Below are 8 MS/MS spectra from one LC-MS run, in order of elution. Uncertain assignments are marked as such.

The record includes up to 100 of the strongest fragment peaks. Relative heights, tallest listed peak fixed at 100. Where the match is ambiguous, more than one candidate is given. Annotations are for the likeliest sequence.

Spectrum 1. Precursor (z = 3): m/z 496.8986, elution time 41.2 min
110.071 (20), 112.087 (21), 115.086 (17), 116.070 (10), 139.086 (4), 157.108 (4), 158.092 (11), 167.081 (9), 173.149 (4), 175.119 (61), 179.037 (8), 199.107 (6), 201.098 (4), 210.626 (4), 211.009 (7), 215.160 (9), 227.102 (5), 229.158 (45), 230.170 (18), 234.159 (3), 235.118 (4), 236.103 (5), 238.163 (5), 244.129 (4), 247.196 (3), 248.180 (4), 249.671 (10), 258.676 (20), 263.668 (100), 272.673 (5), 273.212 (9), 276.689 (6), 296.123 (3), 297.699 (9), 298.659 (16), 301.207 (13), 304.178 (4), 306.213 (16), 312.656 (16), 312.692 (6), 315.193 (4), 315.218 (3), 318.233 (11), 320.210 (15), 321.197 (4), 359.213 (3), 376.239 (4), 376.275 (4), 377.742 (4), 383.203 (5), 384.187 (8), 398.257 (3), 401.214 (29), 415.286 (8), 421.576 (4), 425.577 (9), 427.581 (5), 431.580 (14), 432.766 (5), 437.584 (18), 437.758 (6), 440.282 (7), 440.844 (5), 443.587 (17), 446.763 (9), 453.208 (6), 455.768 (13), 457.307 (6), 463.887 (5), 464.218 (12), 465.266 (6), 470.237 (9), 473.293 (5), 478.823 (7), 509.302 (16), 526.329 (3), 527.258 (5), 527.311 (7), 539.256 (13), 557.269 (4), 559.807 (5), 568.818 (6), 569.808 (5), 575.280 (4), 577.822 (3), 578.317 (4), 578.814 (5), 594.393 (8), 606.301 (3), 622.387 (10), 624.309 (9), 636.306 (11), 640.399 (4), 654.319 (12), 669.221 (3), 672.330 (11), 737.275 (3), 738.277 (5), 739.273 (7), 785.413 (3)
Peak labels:
mz,ion
175.119,y1 +R
401.214,y3 +PE
301.207,b1 +[TMT6plex]-A
457.307,b2 +R
229.158,b2^2
624.309,b3 +S[Phospho]
312.656,b3^2
157.108,y1-H2O
158.092,y1-NH3
383.203,y3-H2O
384.187,y3-NH3
470.237,y4-H3PO4
557.269,y5-H3PO4
654.319,y6-H3PO4
440.282,b2-NH3
526.329,b3-H3PO4
606.301,b3-H2O
263.668,b3-H3PO4^2
320.210,b4-H3PO4^2
273.212,a1
112.087,immonium R-NH3
230.170,intact tag
ID: [TMT6plex]-ARS[Phospho]LPSS[Phospho]PER
Chance of being right: 95%
Alternative assignments: [TMT6plex]-ARS[Phospho]LPS[Phospho]SPER (5%)
The fragments leave the site open.
PTMs: a TMT 6/10/11-plex tag on the N-terminus, phosphorylation on S3 and phosphorylation on S7
Source protein: Protein phosphatase 1 regulatory subunit 3D (PPP1R3D, O95685)
Measured neutral mass: 1487.674 Da

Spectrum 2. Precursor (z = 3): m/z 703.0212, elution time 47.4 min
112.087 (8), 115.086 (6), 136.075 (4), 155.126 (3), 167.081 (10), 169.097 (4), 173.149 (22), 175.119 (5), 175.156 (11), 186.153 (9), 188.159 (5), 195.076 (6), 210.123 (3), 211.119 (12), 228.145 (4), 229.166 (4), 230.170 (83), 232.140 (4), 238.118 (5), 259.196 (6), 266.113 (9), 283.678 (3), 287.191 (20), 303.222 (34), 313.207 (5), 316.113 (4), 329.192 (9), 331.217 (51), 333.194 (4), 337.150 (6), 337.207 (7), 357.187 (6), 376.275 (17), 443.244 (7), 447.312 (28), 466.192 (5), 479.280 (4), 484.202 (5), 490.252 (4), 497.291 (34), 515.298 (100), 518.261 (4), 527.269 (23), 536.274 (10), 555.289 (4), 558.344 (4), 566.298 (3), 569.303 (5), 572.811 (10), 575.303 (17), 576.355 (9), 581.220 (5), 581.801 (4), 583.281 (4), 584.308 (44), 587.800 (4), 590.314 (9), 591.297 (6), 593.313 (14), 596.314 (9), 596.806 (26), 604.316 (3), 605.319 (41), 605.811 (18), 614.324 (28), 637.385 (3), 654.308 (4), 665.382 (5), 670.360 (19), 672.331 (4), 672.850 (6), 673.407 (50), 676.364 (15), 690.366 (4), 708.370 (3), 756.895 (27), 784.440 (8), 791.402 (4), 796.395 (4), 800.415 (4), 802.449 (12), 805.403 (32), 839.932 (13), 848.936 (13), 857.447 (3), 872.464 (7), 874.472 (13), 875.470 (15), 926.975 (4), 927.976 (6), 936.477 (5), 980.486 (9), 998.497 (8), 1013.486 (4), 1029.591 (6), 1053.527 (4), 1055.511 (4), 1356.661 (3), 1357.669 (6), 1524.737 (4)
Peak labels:
mz,ion
376.275,y1 +K[TMT6plex]
447.312,y2 +A
576.355,y3 +E
673.407,y4 +P
337.207,y4^2
802.449,y5 +E
1029.591,y7 +AR
515.298,y7^2
572.811,y8^2 +D
672.850,y10^2 +AE
708.370,y11^2 +A
756.895,y12^2 +P
331.217,b1 +[TMT6plex]-T
558.344,y3-H2O
784.440,y5-H2O
791.402,y13-H3PO4^2
839.932,y14-H3PO4^2
497.291,b3-H3PO4
665.382,b5-H3PO4
980.486,b8-H3PO4
604.316,b10-H3PO4^2
303.222,a1
670.360,p-H3PO4^3
316.113,int(AED)
357.187,int(ARE)
484.202,int(PAAED)
112.087,immonium R-NH3
230.170,intact tag
ID: [TMT6plex]-TPS[Phospho]PAAEDAREPEAK[TMT6plex]
Chance of being right: 99%
PTMs: a TMT 6/10/11-plex tag on the N-terminus, phosphorylation on S3 and a TMT 6/10/11-plex tag on K15
Source protein: Symplekin (SYMPK, Q92797)
Measured neutral mass: 2106.042 Da

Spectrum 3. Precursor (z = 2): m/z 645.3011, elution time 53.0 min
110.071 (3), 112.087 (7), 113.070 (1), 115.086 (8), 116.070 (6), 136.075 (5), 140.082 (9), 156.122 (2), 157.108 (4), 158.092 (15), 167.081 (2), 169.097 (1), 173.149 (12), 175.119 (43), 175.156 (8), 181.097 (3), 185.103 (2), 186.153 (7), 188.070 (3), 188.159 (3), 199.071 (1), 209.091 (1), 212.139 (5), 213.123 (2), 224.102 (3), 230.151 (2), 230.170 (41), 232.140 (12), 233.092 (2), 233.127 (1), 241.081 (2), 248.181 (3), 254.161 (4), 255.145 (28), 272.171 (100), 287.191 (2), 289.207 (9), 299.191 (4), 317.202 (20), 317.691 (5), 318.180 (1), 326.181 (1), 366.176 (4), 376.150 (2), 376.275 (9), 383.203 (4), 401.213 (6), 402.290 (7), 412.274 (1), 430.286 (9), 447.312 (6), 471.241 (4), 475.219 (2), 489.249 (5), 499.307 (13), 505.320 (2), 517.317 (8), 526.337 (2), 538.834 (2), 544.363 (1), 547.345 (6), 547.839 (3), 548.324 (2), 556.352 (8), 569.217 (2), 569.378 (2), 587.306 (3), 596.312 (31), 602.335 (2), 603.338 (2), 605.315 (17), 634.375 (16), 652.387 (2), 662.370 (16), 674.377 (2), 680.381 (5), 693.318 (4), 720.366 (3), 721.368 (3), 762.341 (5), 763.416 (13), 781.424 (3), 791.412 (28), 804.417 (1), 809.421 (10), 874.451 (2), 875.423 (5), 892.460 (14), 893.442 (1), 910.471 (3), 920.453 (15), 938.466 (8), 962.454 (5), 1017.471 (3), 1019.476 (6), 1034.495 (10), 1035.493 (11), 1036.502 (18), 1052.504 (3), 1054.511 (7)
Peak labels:
mz,ion
175.119,y1 +R
272.171,y2 +P
401.213,y3 +E
693.318,y5 +YE
317.202,b1 +[TMT6plex]-S
430.286,b2 +L
157.108,y1-H2O
158.092,y1-NH3
254.161,y2-H2O
255.145,y2-NH3
383.203,y3-H2O
762.341,y6-H3PO4
875.423,y7-H3PO4
412.274,b2-H2O
499.307,b3-H3PO4
662.370,b4-H3PO4
791.412,b5-H3PO4
920.453,b6-H3PO4
289.207,a1
402.290,a2
596.312,p-H3PO4^2
112.087,immonium R-NH3
136.075,immonium Y
230.170,intact tag
ID: [TMT6plex]-SLS[Phospho]YEEPR
Chance of being right: 99%
PTMs: a TMT 6/10/11-plex tag on the N-terminus and phosphorylation on S3
Source protein: mRNA-decapping enzyme 1B (DCP1B, Q8IZD4)
Measured neutral mass: 1288.588 Da

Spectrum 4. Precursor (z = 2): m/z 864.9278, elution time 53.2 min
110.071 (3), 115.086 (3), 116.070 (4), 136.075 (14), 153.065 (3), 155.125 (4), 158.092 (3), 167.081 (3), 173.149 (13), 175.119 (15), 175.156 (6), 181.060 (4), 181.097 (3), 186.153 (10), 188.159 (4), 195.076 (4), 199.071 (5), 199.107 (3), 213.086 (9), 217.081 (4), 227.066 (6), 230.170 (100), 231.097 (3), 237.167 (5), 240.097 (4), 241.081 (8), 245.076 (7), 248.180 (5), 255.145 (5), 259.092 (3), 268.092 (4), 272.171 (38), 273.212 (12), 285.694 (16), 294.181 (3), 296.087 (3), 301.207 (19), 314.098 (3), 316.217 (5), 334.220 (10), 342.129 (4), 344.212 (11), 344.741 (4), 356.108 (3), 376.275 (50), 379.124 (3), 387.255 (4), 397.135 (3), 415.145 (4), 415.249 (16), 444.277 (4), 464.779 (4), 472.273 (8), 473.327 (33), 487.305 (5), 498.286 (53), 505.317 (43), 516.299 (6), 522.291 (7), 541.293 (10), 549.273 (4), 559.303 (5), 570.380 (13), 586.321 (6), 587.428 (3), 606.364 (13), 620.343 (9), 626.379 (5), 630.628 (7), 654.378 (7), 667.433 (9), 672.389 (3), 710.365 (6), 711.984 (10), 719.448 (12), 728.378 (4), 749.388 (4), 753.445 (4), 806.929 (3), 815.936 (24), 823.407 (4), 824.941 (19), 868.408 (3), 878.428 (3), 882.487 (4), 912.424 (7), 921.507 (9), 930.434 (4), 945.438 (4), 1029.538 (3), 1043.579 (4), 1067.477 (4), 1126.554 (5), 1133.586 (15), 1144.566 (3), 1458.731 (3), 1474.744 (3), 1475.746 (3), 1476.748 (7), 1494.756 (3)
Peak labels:
mz,ion
376.275,y1 +K[TMT6plex]
505.317,y2 +E
606.364,y3 +T
719.448,y4 +I
921.507,y6 +SD
1133.586,y8 +PD
301.207,b1 +[TMT6plex]-A
415.249,b2 +N
487.305,y2-H2O
498.286,b3-H3PO4
710.365,b5-H3PO4
912.424,b7-H3PO4
1126.554,b9-H3PO4
273.212,a1
387.255,a2
815.936,p-H3PO4^2
415.145,int(PDSD)
230.170,intact tag
ID: [TMT6plex]-ANT[Phospho]PDSDITEK[TMT6plex]
Chance of being right: 99%
PTMs: a TMT 6/10/11-plex tag on the N-terminus, phosphorylation on T3 and a TMT 6/10/11-plex tag on K11
Source protein: SWI/SNF-related matrix-associated actin-dependent regulator of chromatin subfamily A containing DEAD/H box 1 (SMARCAD1, Q9H4L7)
Measured neutral mass: 1727.841 Da

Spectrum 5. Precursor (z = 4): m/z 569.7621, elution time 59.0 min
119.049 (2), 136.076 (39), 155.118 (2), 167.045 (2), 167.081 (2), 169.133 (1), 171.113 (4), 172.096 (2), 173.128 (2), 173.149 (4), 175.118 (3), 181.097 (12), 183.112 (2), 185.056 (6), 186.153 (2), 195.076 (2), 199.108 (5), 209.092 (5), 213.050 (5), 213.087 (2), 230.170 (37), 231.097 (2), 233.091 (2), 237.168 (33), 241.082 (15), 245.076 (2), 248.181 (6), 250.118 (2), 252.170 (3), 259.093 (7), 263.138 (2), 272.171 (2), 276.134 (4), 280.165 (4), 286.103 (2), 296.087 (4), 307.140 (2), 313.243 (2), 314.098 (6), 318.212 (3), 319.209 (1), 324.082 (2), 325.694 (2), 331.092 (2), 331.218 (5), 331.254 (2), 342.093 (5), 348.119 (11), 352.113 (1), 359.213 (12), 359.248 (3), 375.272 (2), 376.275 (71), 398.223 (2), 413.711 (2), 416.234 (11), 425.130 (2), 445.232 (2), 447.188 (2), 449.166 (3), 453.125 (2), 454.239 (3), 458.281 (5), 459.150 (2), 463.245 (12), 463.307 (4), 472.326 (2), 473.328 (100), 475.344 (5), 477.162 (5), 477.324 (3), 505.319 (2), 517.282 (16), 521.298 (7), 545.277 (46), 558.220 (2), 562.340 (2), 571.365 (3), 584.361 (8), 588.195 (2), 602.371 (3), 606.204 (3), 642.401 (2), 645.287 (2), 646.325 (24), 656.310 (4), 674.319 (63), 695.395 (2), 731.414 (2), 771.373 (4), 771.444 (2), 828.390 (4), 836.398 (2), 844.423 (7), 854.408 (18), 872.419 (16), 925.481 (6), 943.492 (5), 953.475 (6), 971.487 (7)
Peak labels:
mz,ion
376.275,y1 +K[TMT6plex]
473.328,y2 +P
237.168,y2^2
602.371,y3 +E
731.414,y4 +E
359.213,b1 +[TMT6plex]-E
416.234,b2 +G
545.277,b3 +E
674.319,b4 +E
771.373,b5 +P
872.419,b6 +T
971.487,b7 +V
359.248,y1-NH3
584.361,y3-H2O
398.223,b2-H2O
656.310,b4-H2O
854.408,b6-H2O
953.475,b7-H2O
331.218,a1
517.282,a3
646.325,a4
844.423,a6
943.492,a7
171.113,int(PT-CO)
181.097,int(PT-H2O)
199.108,int(PT)
231.097,int(EE-CO)
241.082,int(EE-H2O)
245.076,int(DE)
259.093,int(EE)
263.138,int(VY)
136.076,immonium Y
230.170,intact tag
ID: [TMT6plex]-EGEEPTVYS[Phospho]DEEEPK[TMT6plex]
Chance of being right: 70%
Alternative assignments: [TMT6plex]-EGEEPTVY[Phospho]SDEEEPK[TMT6plex] (25%)
The fragments leave the site open.
Source protein: Membrane-associated progesterone receptor component 1 (PGRMC1, O00264)
Measured neutral mass: 2275.019 Da

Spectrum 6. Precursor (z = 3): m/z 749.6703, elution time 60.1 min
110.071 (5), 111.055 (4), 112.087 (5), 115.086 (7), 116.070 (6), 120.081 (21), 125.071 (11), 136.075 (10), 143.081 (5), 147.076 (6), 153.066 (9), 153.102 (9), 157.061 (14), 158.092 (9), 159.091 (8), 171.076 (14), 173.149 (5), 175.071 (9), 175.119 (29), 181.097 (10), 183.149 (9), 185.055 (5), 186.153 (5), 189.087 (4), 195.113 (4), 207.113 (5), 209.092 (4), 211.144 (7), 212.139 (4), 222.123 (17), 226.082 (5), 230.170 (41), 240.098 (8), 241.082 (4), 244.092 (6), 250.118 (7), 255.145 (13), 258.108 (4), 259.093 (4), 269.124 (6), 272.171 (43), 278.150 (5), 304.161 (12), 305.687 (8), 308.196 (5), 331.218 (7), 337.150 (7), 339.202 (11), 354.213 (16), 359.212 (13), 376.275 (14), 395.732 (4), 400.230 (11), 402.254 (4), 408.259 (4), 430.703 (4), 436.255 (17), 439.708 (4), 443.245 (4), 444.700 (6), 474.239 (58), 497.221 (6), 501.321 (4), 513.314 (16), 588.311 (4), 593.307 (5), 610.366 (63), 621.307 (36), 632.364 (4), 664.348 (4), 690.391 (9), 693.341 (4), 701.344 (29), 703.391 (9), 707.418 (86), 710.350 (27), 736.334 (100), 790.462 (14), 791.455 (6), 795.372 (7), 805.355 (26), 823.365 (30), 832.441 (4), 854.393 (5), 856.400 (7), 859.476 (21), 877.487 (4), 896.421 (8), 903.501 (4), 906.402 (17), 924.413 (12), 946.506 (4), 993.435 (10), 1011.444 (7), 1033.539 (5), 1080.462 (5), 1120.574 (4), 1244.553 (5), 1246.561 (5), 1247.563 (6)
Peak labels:
mz,ion
175.119,y1 +R
272.171,y2 +P
400.230,y3 +Q
513.314,y4 +L
610.366,y5 +P
305.687,y5^2
707.418,y6 +P
354.213,y6^2
359.212,b1 +[TMT6plex]-E
474.239,b2 +D
621.307,b3 +F
736.334,b4 +D
823.365,b5 +S
924.413,b6 +T
1011.444,b7 +S
158.092,y1-NH3
255.145,y2-NH3
690.391,y6-NH3
790.462,y7-H3PO4
395.732,y7-H3PO4^2
877.487,y8-H3PO4
805.355,b5-H2O
906.402,b6-H2O
993.435,b7-H2O
1080.462,b8-H2O
331.218,a1
593.307,a3
795.372,a5
896.421,a6
147.076,int(SS-CO)
157.061,int(SS-H2O)
171.076,int(ST-H2O)
175.071,int(SS)
183.149,int(PL-CO)
189.087,int(ST)
195.113,int(PP)
211.144,int(PL)
308.196,int(PPL)
339.202,int(PLQ)
436.255,int(PPLQ)
112.087,immonium R-NH3
120.081,immonium F
230.170,intact tag
ID: [TMT6plex]-EDFDSTSSSSST[Phospho]PPLQPR
Chance of being right: 95%
PTMs: a TMT 6/10/11-plex tag on the N-terminus and phosphorylation on T12
Source protein: Cullin-4B (CUL4B, Q13620)
Measured neutral mass: 2245.989 Da

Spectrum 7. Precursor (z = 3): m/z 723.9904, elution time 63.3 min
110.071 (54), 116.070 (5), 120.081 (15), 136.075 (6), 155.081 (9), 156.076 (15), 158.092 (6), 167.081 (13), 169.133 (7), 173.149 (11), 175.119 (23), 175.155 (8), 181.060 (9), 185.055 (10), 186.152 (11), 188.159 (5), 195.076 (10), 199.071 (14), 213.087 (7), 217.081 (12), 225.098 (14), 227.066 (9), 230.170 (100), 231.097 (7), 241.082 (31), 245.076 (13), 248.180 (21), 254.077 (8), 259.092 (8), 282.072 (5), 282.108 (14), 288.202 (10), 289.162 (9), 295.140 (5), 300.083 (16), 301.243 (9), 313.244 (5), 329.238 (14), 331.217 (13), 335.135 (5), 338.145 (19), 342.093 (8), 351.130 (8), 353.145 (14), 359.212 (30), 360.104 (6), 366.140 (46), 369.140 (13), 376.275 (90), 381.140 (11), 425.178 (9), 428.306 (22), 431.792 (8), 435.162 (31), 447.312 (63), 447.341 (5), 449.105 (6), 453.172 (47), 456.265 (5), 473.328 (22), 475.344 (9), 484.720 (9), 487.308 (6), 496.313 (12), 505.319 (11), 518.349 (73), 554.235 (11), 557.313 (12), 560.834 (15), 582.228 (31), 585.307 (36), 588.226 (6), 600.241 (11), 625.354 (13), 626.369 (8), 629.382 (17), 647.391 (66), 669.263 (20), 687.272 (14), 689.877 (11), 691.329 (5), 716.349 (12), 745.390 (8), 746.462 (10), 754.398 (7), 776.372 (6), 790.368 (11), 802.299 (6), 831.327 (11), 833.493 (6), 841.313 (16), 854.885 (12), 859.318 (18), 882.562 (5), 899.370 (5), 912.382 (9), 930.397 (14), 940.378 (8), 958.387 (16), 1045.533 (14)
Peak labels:
mz,ion
376.275,y1 +K[TMT6plex]
447.312,y2 +A
518.349,y3 +A
647.391,y4 +E
746.462,y5 +V
833.493,y6 +S
366.140,b3 +[Acetyl]-ADH
453.172,b4 +S
600.241,b5 +F
687.272,b6 +S
802.299,b7 +D
859.318,b8 +G
958.387,b9 +V
629.382,y4-H2O
435.162,b4-H2O
582.228,b5-H2O
669.263,b6-H2O
335.135,b6-H2O^2
841.313,b8-H2O
940.378,b9-H2O
338.145,a3
425.178,a4
831.327,a8
930.397,a9
691.329,p-H3PO4^3
225.098,int(HS)
110.071,immonium H
120.081,immonium F
230.170,intact tag
ID: [Acetyl]-ADHSFSDGVPS[Phospho]DSVEAAK[TMT6plex]
Chance of being right: 90%
Alternative assignments: [Acetyl]-ADHSFSDGVPSDS[Phospho]VEAAK[TMT6plex] (10%)
The fragments leave the site open.
PTMs: acetylation on the N-terminus, phosphorylation on S11 and a TMT 6/10/11-plex tag on K18
Source protein: Nucleosome assembly protein 1-like 4 (NAP1L4, Q99733)
Measured neutral mass: 2168.949 Da

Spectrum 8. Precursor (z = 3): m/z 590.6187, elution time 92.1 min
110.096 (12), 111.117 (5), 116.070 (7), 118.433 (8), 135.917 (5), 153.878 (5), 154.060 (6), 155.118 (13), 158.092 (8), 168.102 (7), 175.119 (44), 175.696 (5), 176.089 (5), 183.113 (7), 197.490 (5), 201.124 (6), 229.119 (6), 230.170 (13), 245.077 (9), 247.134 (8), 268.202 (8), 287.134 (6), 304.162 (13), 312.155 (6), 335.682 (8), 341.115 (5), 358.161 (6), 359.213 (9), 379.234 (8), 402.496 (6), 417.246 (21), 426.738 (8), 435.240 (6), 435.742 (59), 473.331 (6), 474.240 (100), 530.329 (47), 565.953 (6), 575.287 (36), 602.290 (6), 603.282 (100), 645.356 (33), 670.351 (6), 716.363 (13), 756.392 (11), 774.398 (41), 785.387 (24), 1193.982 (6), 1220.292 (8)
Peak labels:
mz,ion
175.119,y1 +R
304.162,y2 +E
417.246,y3 +I
530.329,y4 +L
645.356,y5 +D
774.398,y6 +E
359.213,b1 +[TMT6plex]-E
474.240,b2 +D
603.282,b3 +E
716.363,b4 +I
158.092,y1-NH3
287.134,y2-NH3
756.392,y6-H2O
435.240,y7-H2O^2
785.387,b5-H3PO4
575.287,a3
201.124,int(DL-CO)
229.119,int(DL)
245.077,int(DE)
358.161,int(DEI)
230.170,intact tag
ID: [TMT6plex]-EDEIS[Phospho]LEDLIER
Chance of being right: 99%
PTMs: a TMT 6/10/11-plex tag on the N-terminus and phosphorylation on S5
Source protein: Zinc finger CCCH domain-containing protein 15 (ZC3H15, Q8WU90)
Measured neutral mass: 1768.834 Da

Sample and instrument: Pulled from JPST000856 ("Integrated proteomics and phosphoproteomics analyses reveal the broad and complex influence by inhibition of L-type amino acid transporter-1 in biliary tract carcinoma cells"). Origin (species): Homo sapiens. Experimental condition: strain: KKU-055; material: biliary tract cancer cells; extract: IMAC phosphopeptide enrichment. Peptides were generated by digestion with trypsin. Which instrument? Q Exactive.